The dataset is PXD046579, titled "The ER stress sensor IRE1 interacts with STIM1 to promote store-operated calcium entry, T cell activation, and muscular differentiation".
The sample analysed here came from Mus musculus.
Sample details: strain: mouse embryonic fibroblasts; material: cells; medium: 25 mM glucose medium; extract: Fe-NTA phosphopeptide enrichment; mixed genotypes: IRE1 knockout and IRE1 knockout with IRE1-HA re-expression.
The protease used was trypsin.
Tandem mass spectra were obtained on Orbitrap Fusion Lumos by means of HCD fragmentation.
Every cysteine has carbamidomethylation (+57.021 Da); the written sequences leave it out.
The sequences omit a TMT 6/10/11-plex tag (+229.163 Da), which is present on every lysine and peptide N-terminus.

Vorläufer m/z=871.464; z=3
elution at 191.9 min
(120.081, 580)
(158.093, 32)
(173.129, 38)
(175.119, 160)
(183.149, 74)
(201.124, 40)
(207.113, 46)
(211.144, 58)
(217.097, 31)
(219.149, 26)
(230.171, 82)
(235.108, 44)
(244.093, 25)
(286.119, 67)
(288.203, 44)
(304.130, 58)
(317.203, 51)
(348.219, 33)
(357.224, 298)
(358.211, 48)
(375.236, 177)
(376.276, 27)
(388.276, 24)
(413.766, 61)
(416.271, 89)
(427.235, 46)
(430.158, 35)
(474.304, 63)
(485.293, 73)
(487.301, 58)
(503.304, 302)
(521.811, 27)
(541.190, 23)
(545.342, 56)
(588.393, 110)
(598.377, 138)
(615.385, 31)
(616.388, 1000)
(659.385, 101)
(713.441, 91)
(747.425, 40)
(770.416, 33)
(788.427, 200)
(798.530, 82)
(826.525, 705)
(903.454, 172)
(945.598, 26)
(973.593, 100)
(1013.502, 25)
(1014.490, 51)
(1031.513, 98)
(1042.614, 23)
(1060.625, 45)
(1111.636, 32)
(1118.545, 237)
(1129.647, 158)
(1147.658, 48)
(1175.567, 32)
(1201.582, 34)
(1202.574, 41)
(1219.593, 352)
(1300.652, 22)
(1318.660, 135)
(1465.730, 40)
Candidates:
- SVSLPIFSSFVTSQDENAVSLR (almost certain, 99%)
Modified residues: only the fixed ones | Calculated mass: 2611.3696 Da | Intensity explained: 92% | Bonds covered: 21 of 21 | Neutral mass: 2611.370 Da | Residues the ladder does not order: none
Annotated peaks: 120.081 immonium F, 158.093 y(1)-17, 173.129 internal SL-28, 175.119 y(1), 183.149 internal LP-28, 201.124 internal SL, 207.113 internal FS-28, 211.144 internal LP, 217.097 internal FS-18, 230.171 whole tag, 235.108 internal FS, 244.093 internal QD, 288.203 y(2), 317.203 b(1), 357.224 y(3)-18, 358.211 y(3)-17, 375.236 y(3), 388.276 a(2), 416.271 b(2), 430.158 internal DENA, 474.304 y(4), 485.293 b(3)-18, 503.304 b(3), 545.342 y(5), 588.393 a(4), 598.377 b(4)-18, 616.388 b(4), 659.385 y(6), 713.441 b(5), 770.416 y(7)-18, 788.427 y(7), 798.530 a(6), 826.525 b(6), 903.454 y(8), 945.598 a(7), 973.593 b(7), 1013.502 y(9)-18, 1014.490 y(9)-17, 1031.513 y(9), 1042.614 b(8)-18, 1060.625 b(8), 1118.545 y(10), 1129.647 b(9)-18, 1147.658 b(9), 1201.582 y(11)-18, 1202.574 y(11)-17, 1219.593 y(11), 1300.652 y(12)-18, 1318.660 y(12), 1465.730 y(13)